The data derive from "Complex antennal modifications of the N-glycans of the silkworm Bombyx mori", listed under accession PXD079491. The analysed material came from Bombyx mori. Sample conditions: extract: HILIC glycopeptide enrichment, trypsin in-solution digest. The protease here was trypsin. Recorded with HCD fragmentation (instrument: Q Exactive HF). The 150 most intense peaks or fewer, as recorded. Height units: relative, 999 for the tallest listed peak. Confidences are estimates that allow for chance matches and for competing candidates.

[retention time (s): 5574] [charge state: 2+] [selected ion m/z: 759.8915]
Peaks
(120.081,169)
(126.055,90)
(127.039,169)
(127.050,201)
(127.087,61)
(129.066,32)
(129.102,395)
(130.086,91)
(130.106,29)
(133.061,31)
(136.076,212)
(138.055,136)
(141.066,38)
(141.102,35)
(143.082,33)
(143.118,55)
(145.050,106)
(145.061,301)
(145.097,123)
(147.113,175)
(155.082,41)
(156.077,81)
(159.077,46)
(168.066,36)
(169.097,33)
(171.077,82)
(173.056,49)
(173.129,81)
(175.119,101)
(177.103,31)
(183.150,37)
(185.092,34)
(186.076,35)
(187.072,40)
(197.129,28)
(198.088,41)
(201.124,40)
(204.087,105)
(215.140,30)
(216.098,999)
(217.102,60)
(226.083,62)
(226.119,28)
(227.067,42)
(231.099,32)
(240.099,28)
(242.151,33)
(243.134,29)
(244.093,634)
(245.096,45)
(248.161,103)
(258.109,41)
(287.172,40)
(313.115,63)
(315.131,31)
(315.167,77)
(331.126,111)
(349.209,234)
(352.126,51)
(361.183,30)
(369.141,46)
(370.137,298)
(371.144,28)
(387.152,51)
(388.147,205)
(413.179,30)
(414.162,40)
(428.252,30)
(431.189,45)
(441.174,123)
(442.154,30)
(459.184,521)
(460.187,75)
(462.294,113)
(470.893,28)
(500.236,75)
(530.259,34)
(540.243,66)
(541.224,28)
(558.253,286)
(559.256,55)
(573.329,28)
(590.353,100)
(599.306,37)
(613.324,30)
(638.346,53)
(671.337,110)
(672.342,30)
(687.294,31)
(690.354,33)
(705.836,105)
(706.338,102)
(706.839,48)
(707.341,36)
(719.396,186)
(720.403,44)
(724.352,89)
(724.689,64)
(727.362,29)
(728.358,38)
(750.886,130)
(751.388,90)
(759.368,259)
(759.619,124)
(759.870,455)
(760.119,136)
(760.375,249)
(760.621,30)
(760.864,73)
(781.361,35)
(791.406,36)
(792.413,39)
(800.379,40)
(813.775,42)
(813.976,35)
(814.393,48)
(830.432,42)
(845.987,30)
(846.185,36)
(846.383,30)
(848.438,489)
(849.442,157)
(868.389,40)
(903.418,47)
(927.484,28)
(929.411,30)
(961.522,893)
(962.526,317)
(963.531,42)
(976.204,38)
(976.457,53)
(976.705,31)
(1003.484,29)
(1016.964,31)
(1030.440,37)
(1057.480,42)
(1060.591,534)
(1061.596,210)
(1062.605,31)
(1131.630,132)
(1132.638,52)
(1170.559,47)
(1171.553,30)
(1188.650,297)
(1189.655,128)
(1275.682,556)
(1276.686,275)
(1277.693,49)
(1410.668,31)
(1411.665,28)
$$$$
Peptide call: (+57.02)-DASGAVIEEQITTK
Probability: 0.50
Other candidates: D(+57.02)ASGAVIEEQITTK 0.30
The site of the modification is ambiguous.
Fragment matches (best match):
  129.07 internal-GA
  129.10 y1-H2O
  130.09 y1-NH3
  130.11 y1-H2O iso1
  141.07 internal-AS-H2O
  145.06 a1
  147.11 y1
  159.08 internal-AS
  173.06 b1
  197.13 internal-IT-H2O
  215.14 internal-IT
  216.10 a2
  217.10 a2 iso1
  226.08 b2-H2O
  240.10 internal-EQ-H2O
  242.15 internal-QI
  243.13 internal-IE
  244.09 b2
  245.10 b2 iso1
  248.16 y2
  258.11 internal-EQ
  313.12 b3-H2O
  315.17 internal-SGAV
  331.13 b3
  349.21 y3
  369.14 internal-EEQ-H2O
  370.14 b4-H2O
  371.14 b4-H2O iso1
  387.15 internal-EEQ
  388.15 b4
  431.19 a5
  441.17 b5-H2O
  459.18 b5
  460.19 b5 iso1
  462.29 y4
  500.24 internal-IEEQ
  530.26 a6
  540.24 b6-H2O
  558.25 b6
  559.26 b6 iso1
  573.33 y5-NH3
  590.35 y5
  638.35 y12^2
  671.34 b7
  672.34 b7 iso1
  719.40 y6
  720.40 y6 iso1
  750.89 precursor-H2O^2
  751.39 precursor-H2O^2 iso1
  800.38 b8
  830.43 y7-H2O
  848.44 y7
  849.44 y7 iso1
  961.52 y8
  962.53 y8 iso1
  963.53 y8 iso2
  1057.48 b10
  1060.59 y9
  1061.60 y9 iso1
  1062.61 y9 iso2
  1131.63 y10
  1132.64 y10 iso1
  1170.56 b11
  1171.55 b11 iso1
  1188.65 y11
  1189.66 y11 iso1
  1275.68 y12
  1276.69 y12 iso1
  1277.69 y12 iso2